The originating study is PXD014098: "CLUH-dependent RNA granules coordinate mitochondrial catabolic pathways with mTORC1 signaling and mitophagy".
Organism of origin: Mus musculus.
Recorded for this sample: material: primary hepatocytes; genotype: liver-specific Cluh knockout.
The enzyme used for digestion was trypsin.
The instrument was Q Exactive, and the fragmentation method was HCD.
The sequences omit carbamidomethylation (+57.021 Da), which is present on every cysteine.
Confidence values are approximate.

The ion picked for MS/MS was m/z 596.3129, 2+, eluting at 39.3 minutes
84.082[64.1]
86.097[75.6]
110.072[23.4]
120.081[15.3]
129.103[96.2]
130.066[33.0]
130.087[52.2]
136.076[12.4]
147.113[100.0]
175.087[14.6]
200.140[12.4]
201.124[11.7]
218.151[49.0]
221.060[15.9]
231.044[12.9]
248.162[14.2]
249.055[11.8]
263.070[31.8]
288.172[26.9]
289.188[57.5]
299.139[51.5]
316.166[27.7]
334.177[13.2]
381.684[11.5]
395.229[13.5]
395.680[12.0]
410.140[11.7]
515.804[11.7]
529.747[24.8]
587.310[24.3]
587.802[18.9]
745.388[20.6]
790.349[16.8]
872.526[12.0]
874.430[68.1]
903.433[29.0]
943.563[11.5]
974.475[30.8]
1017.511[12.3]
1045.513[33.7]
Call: none found
Measured neutral mass: 1190.611 Da